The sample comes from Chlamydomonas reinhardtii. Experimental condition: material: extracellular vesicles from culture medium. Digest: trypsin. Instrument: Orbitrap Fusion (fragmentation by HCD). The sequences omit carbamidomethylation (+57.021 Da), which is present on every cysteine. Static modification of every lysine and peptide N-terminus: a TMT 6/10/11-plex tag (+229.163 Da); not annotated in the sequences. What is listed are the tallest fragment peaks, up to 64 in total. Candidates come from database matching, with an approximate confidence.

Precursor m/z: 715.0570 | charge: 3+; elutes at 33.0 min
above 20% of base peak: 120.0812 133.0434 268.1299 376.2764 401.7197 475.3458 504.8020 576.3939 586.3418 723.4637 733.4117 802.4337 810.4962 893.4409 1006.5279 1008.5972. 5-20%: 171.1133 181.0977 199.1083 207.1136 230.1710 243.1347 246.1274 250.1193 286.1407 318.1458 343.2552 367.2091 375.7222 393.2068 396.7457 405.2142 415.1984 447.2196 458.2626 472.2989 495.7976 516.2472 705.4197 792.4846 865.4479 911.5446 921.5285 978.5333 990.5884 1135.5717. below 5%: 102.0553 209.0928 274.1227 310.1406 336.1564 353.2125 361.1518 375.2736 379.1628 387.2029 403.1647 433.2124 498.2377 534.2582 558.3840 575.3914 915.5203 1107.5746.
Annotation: 376.2764 (y1) | 475.3458 (y2) | 576.3939 (y3) | 723.4637 (y4) | 810.4962 (y5) | 911.5446 (y6) | 1008.5972 (y7) | 504.8020 (y7(2+)) | 343.2552 (b1) | 472.2989 (b2) | 586.3418 (b3) | 733.4117 (b4) | 893.4409 (b5) | 1006.5279 (b6) | 1135.5717 (b7) | 558.3840 (y3-H2O) | 792.4846 (y5-H2O) | 396.7457 (y5-H2O(2+)) | 990.5884 (y7-H2O) | 495.7976 (y7-H2O(2+)) | 705.4197 (a4) | 865.4479 (a5) | 978.5333 (a6) | 1107.5746 (a7) | 171.1133 (internal-PT-CO) | 181.0977 (internal-PT-H2O) | 199.1083 (internal-PT) | 243.1347 (internal-IE) | 246.1274 (internal-CI-CO) | 268.1299 (internal-PTS-H2O) | 274.1227 (internal-CI) | 286.1407 (internal-PTS) | 318.1458 (internal-TSF-H2O) | 336.1564 (internal-TSF) | 403.1647 (internal-CIE) | 433.2124 (internal-PTSF) | 534.2582 (internal-PTSFT) | 102.0553 (imm. E) | 120.0812 (imm. F) | 133.0434 (imm. C(cam)) | 230.1710 (tag ion)
Proposed peptide: LENFCIEPTSFTVK 0.99
Modified residues: only the fixed ones
Calculated mass: 2142.1437 Da
Precursor error: +2.6 ppm
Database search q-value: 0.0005
Neutral mass: 2142.149 Da
Order taken from the database: none